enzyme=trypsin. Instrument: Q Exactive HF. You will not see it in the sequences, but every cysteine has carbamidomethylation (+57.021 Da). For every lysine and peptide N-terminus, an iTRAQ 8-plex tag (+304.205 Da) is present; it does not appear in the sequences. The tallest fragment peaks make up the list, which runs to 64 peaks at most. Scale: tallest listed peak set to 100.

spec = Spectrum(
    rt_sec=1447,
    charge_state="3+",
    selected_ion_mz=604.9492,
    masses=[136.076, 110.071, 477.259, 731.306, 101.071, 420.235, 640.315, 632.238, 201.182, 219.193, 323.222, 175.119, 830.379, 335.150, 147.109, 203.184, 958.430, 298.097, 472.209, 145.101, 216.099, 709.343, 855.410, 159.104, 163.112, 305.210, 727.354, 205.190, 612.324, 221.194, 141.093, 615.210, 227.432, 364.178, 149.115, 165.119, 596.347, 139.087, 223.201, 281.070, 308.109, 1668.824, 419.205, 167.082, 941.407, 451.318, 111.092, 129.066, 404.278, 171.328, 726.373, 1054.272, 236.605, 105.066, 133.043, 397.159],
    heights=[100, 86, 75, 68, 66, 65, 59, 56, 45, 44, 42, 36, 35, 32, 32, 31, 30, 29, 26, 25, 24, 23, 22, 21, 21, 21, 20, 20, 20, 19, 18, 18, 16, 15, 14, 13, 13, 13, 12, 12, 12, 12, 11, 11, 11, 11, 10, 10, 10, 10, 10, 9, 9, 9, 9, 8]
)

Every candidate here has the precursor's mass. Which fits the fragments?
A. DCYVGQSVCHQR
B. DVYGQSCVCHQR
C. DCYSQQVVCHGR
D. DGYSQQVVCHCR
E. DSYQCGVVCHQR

D (DGYSQQVVCHCR).

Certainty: 99%
Fragment matches: y1 (175.119); y2 (335.150); y3 (472.209); y3++ (236.605); y4 (632.238); y5 (731.306); y6 (830.379); y7 (958.430); b1 (420.235); b2 (477.259); b3 (640.315); b4 (727.354); b5 (855.410); y4-NH3 (615.210); y4-NH3++ (308.109); y7-NH3 (941.407); b4-H2O (709.343); a3 (612.324); internal SQ (216.099); internal CH (298.097); imm Q (101.071); imm H (110.071); imm C(cam) (133.043); imm Y (136.076); intact tag (305.210)